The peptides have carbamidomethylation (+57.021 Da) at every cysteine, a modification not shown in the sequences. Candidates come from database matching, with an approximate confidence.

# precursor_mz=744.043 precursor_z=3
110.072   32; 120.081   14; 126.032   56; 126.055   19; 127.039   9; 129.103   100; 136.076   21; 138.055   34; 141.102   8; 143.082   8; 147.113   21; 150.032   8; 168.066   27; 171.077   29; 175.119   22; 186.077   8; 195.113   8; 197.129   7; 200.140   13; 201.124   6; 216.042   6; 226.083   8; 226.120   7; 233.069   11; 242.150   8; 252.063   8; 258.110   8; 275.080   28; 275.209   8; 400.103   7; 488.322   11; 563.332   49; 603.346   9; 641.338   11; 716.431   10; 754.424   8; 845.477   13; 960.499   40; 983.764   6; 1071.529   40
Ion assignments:
  147.113 y1 +K
  275.209 y2 +K
  488.322 y4 +NV
  603.346 y5 +D
  716.431 y6 +L
  845.477 y7 +E
  960.499 y8 +D
  200.140 b2 +AK
  641.338 b6
  754.424 b7 +L
  129.103 y1-H2O
  1071.529 y9-NH3
Candidate sequences:
#1 AKQNQALQEMQDELDNVKK (confidence 99%)
Modifications: none
Molecular formula: C92H156N28O34S
Calculated monoisotopic mass: 2229.1059 Da
Cleavages seen: 10 of 18
Residues whose order the peaks leave open: A1-K2, Q3-A6, Q8-Q11, N16-V17

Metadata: Sampled organism(s): Exaiptasia diaphana. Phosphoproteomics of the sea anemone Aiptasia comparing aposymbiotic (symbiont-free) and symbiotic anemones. Enzymatic digestion was performed using trypsin. Processing: isotope clusters collapsed and converted to charge 1; other peaks left as measured.